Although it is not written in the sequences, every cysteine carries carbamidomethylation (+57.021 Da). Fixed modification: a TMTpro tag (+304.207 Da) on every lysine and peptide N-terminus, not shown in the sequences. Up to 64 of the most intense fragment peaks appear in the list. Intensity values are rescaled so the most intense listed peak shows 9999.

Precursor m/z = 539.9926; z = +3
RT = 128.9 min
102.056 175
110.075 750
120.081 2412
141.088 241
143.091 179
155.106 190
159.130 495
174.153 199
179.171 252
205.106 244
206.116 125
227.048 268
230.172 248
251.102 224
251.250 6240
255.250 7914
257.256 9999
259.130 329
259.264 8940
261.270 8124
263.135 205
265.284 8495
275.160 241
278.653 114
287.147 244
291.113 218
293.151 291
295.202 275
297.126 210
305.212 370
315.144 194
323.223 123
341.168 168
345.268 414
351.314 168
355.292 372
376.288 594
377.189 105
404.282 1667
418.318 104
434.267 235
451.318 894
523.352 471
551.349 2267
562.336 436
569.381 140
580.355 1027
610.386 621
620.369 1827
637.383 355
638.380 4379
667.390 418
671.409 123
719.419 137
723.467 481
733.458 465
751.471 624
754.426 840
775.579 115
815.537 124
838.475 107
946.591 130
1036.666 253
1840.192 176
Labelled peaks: 451.32 (y1), 580.36 (y2), 667.39 (y3), 754.43 (y4), 404.28 (b1), 551.35 (b2), 638.38 (b3), 751.47 (b4), 620.37 (b3-H2O), 733.46 (b4-H2O), 376.29 (a1), 523.35 (a2), 610.39 (a3), 723.47 (a4), 102.06 (imm(E)), 120.08 (imm(F)), 305.21 (whole tag)
Best match: VFSIISSEK - almost certain
Chemical formula: C62[13C]14H126N12[15N]4O21
Theoretical neutral mass: 1616.9635 Da
Cleavages seen: 8 of 8
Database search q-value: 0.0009
Protein match: Nuclear valosin-containing protein-like (Nvl, A0A8C2LNT3)
Residues: 62-70
Taxon: Cricetulus griseus
Order not fixed by the main ion series: none

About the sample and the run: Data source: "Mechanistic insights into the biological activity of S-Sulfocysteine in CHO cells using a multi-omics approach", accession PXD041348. Taxonomy: Cricetulus griseus. The digesting enzyme was trypsin. Mass spectrometer used: timsTOF Pro.